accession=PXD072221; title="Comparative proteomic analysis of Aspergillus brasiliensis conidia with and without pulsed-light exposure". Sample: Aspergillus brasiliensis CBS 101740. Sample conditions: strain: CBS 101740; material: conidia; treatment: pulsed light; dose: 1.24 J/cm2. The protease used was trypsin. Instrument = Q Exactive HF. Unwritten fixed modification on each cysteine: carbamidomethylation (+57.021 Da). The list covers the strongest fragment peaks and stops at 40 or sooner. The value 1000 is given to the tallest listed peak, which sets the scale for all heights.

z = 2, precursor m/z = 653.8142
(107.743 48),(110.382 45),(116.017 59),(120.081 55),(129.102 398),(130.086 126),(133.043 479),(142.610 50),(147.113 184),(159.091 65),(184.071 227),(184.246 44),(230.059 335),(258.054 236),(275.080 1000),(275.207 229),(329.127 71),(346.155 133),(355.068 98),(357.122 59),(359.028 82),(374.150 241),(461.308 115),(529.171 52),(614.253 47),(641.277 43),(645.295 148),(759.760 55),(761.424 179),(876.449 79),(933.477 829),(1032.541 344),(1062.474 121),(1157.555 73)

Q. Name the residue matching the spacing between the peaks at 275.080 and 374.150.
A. A gap of 99.070 fits valine (V), residue mass 99.068.

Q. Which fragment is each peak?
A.
147.113	y1
275.207	y2
461.308	y4
761.424	y6
876.449	y7
933.477	y8
1032.541	y9
275.080	b2
374.150	b3
129.102	y1-H2O
130.086	y1-NH3
258.054	b2-NH3
357.122	b3-NH3
529.171	b5-NH3
133.043	a1
346.155	a3
645.295	parent-NH3++
159.091	immonium W

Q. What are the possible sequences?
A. CNVGDWNSVKK (99%)

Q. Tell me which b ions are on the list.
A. b2 and b3.

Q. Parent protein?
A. L-xylulose reductase (ASPBRDRAFT_46084, A0A1L9UB81), residues 118 to 128.